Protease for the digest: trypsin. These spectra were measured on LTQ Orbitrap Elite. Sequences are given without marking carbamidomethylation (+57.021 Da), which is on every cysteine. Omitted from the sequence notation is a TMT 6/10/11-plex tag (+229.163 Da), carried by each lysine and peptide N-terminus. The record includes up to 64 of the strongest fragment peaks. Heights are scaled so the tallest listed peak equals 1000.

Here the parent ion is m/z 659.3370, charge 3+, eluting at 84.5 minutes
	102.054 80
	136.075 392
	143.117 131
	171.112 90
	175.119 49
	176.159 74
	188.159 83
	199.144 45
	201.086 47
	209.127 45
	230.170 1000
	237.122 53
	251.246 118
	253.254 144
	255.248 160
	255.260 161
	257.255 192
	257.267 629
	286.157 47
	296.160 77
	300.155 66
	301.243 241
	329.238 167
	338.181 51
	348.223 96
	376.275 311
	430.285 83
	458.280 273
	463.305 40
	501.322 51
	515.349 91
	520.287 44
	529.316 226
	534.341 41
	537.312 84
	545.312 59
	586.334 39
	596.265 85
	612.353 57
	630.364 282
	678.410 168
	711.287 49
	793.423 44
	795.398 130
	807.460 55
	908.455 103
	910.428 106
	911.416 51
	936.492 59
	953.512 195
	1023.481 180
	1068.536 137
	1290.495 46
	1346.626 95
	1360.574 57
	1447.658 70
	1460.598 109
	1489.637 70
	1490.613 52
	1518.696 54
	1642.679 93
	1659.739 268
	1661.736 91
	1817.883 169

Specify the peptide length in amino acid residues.
12 residues.

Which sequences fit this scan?
1) VEATYDDEEYRK (99%)

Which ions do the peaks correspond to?
y1 376.275, y3^2 348.223, y8 1346.626, b1 329.238, b2 458.280, b3 529.316, b4 630.364, b5 793.423, b6 908.455, b7 1023.481, y2-17 515.349, y3-17 678.410, y4-17 807.460, y5-17 936.492, b4-18 612.353, a1 301.243, a2 430.285, a3 501.322, Imm-E 102.054, Imm-Y 136.075, tag ion 230.170

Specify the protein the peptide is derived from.
Hemicentin (MGAL_10B047027, A0A8B6FU41), residues 2744 to 2755.

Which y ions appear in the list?
y1, y3 and y8.

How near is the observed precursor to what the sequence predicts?
m/z calculated: 659.3386. Resulting error: -2.5 ppm.